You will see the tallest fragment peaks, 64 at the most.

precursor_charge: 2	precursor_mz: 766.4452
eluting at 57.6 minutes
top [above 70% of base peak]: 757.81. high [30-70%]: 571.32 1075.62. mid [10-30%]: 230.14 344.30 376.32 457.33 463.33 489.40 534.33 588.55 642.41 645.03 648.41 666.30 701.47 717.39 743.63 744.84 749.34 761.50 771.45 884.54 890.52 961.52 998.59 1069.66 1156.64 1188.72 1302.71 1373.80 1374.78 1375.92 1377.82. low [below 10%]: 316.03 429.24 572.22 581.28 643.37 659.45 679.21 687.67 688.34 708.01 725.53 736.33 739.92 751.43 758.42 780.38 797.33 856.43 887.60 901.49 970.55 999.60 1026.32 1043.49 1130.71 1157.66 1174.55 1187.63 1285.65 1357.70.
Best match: (tmt)-NLNAELNASK(tmt)
Estimated confidence: 99%
PTMs: a TMT 6/10/11-plex tag on the N-terminus and a TMT 6/10/11-plex tag on K10
Theoretical neutral mass: 1530.8772 Da
Mass error: -0.9 ppm
Share of listed intensity explained: 60%
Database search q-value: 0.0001
Species: Homo sapiens
Order not fixed by the main ion series: none
Assignments: y1 (376.32) | y2 (463.33) | y3 (534.33) | y4 (648.41) | y5 (761.50) | y6 (890.52) | y7 (961.52) | y8 (1075.62) | y9 (1188.72) | b1 (344.30) | b2 (457.33) | b3 (571.32) | b4 (642.41) | b5 (771.45) | b6 (884.54) | b7 (998.59) | b8 (1069.66) | b9 (1156.64) | a2 (429.24) | a7 (970.55) | precursor-H2O(2+) (757.81) | b3 isotope (572.22) | b4 isotope (643.37) | b7 isotope (999.60) | b9 isotope (1157.66)

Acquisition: The sample under study is from Homo sapiens. The sample: fraction: 5. Digestion was done with trypsin. The instrument was Orbitrap Fusion Lumos, and the fragmentation method was CID. MS2 resolution: low (0.5 m/z tolerance).